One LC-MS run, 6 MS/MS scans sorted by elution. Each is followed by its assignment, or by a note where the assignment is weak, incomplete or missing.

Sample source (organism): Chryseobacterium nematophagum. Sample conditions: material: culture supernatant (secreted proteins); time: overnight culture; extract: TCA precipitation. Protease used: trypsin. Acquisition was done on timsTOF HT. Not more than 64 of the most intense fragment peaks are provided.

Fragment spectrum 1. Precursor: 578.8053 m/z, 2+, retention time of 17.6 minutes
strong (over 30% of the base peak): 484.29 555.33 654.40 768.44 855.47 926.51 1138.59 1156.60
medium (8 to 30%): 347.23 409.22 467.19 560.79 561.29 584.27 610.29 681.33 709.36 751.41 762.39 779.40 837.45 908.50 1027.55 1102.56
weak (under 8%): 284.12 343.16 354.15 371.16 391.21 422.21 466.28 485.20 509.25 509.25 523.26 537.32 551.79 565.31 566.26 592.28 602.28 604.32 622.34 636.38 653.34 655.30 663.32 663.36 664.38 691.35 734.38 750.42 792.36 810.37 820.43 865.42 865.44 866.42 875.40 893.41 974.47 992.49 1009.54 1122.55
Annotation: y3 347.23, y4 484.29, y5 555.33, y6 654.40, y7 768.44, y8 855.47, y9 926.51, y10 1027.55, b6 602.28, b8 810.37, y4-H2O 466.28, y5-H2O 537.32, y6-H2O 636.38, y7-H2O 750.42, y7-NH3 751.41, y8-H2O 837.45, y9-H2O 908.50, y10-H2O 1009.54, b3-H2O 284.12, b4-H2O 371.16, b5-H2O 485.20, b6-H2O 584.27, b7-H2O 655.30, b8-H2O 792.36, b9-H2O 893.41, b10-H2O 992.49, parent 1156.60, int(VAHT) 409.22, int(NVAH) 422.21
Top hit: ETASNVAHTVK, probability 0.99
Bonds covered: 8 of 10

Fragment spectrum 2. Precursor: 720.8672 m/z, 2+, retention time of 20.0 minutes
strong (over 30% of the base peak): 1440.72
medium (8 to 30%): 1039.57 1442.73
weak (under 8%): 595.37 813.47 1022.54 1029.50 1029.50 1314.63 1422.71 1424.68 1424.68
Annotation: y7 813.47, y9 1039.57, y5-NH3 595.37, y9-NH3 1022.54, parent 1440.72
Top hit: AGGTDPESNPALRR, probability 0.60

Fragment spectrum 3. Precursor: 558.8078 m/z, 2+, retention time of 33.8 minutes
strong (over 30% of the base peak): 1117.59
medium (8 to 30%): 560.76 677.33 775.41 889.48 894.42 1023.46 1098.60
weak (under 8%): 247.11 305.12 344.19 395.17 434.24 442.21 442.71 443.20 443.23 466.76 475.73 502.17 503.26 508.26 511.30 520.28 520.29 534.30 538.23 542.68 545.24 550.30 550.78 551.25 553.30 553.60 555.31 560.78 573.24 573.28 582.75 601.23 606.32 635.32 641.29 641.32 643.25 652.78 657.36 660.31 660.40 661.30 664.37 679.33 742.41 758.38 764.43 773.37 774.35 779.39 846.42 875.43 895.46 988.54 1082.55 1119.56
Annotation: y4 434.24, y6 677.33, y8 889.48, y9 988.54, y6-NH3 660.31, y7-H2O 758.38, b7-H2O 764.43, b8-H2O 895.46, parent-NH3++ 550.30
Top hit: QVLVENVMGK, probability 0.90
Bonds covered: 4 of 9

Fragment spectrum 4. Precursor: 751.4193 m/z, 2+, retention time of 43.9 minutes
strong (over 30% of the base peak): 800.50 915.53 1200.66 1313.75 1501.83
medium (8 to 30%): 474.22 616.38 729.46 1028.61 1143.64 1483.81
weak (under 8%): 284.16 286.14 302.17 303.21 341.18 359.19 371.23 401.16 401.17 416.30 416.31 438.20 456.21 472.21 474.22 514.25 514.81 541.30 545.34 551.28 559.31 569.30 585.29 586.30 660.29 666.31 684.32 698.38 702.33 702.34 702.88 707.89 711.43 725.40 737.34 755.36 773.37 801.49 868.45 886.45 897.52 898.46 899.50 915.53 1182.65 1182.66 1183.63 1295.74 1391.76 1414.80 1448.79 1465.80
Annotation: y2 303.21, y3 416.30, y4 545.34, y5 616.38, y6 729.46, y7 800.50, y8 915.53, y9 1028.61, y9++ 514.81, y10 1143.64, y11 1200.66, y12 1313.75, y13 1414.80, b3 302.17, b4 359.19, b5 474.22, b7 702.33, b8 773.37, b9 886.45, y8-H2O 897.52, y11-H2O 1182.65, y11-NH3 1183.63, y12-H2O 1295.74, b3-H2O 284.16, b4-H2O 341.18, b5-H2O 456.21, b6-H2O 569.30, b7-H2O 684.32, b8-H2O 755.36, b9-H2O 868.45, parent 1501.83, int(LGD) 286.14, int(ELK) 371.23, int(GDID) 401.17
Top hit: STLGDIDALAELKR, probability 0.99
Bonds covered: 12 of 13

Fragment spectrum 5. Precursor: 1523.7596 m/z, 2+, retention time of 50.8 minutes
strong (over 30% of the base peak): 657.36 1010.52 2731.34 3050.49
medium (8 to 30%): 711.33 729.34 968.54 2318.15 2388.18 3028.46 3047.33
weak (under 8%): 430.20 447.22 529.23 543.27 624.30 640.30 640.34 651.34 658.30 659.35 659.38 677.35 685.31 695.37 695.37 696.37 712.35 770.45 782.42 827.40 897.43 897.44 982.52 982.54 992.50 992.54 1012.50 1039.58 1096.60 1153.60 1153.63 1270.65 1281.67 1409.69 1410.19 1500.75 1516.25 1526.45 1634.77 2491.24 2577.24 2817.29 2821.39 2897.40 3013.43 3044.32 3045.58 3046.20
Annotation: y4 447.22, y6 657.36, y7 770.45, y9 968.54, y10 1039.58, y11 1096.60, y12 1153.63, y14 1281.67, y23 2318.15, y26 2577.24, y28 2731.34, y29++ 1409.69, b7 658.30, b8 729.34, b10 897.43, b11 1010.52, b13 1270.65, b16 1634.77, y4-NH3 430.20, y5-NH3 543.27, y6-NH3 640.34, b7-H2O 640.30, b8-H2O 711.33, b11-H2O 992.50, a11 982.52, y29++ isotope 1410.19
Top hit: DISPGSTAPAIPYNYSMGAGGAPTIPLQDGK, probability 0.99
Bonds covered: 17 of 30

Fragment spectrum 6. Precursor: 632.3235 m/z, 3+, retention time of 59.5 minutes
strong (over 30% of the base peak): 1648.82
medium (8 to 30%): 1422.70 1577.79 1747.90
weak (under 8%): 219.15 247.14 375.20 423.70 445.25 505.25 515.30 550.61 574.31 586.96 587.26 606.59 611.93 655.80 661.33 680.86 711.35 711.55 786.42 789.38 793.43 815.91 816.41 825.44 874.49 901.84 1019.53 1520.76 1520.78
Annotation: y5 574.31, y9 1019.53, y13++ 711.35, y14 1520.76, y15 1577.79, y15++ 789.38, y16 1648.82, y17 1747.90, b2 247.14, b4 375.20, b13++ 661.33, y16-H2O++ 815.91, y16-NH3++ 816.41, a2 219.15
Top hit: FVAGVTDVSKEMGGIQEK, probability 0.90
Bonds covered: 7 of 17